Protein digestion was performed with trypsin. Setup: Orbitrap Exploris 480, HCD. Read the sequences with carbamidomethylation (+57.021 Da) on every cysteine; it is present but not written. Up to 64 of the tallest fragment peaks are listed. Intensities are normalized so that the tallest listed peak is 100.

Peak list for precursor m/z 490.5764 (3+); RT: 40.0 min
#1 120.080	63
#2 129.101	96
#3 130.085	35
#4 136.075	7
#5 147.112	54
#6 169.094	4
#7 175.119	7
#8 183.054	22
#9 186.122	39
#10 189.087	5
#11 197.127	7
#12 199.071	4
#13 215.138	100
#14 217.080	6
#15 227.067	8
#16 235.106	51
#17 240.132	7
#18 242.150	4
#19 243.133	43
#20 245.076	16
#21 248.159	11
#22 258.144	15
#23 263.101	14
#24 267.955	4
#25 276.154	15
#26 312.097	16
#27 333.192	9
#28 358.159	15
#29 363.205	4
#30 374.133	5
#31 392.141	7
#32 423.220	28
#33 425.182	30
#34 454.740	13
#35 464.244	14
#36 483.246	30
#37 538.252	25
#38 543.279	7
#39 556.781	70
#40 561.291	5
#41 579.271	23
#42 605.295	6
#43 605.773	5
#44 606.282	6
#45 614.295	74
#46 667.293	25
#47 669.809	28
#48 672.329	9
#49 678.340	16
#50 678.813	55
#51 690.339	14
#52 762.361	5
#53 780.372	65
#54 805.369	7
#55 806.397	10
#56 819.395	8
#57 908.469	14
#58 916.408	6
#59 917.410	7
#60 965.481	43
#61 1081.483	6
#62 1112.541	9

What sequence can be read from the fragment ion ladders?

The neutral mass is 1468.707 Da for the 3+ precursor at m/z 490.5764.

Stepping through the y ions from the C-terminus, beginning from water plus a proton (19.018):
y1 147.112: +128.094 = K
y2 276.154: +129.042 = E
y3 423.220: +147.066 = F
y4 538.252: +115.032 = D
y5 667.293: +129.041 = E
y6 780.372: +113.079 = L/I
y7 908.469: +128.097 = K
y8 965.481: +57.012 = G
y9 1112.541: +147.060 = F
Mass difference, last y ion to MH+: 357.17 = a gap of unknown composition

b series, N-terminal residue first, counted from a proton (1.007):
b2 243.133: +242.126 = possibly E + L/I, or K + N (order not shown)
b3 358.159: +115.026 = D
b? 690.339: +332.180 = a gap of unknown composition

Together the steps give (242.126 Da)DFGKLEDFEK, with each open stretch written as its mass. Any L could be I.

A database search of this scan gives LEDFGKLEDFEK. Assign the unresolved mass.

LE weighs 242.127, for the gap of 242.126.
Its calculated mass is 1468.709 Da, and the precursor gives 1468.707.

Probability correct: 99%
Annotation:
  215.138 a2
  129.101 y1-H2O
  614.295 y10++
  556.781 y9++
  780.372 y6
  120.080 F immonium
  678.813 y11++
  147.112 y1
  235.106 int. DF-CO
  243.133 b2
  965.481 y8
  186.122 int. GK
  130.085 y1-NH3
  483.246 y8++
  669.809 y11-H2O++
  423.220 y3
  538.252 y4
  667.293 y5
  245.076 int. ED
  358.159 b3
  258.144 y2-H2O
  276.154 y2
  263.101 int. DF
  690.339 b6
  908.469 y7
  454.740 y7++
  672.329 b6-H2O
  333.192 int. FGK
  1112.541 y9
  227.067 int. ED-H2O
  392.141 int. EDF
  217.080 int. ED-CO
  605.295 y10-H2O++
  605.773 y10-NH3++
  762.361 y6-H2O
  374.133 int. EDF-H2O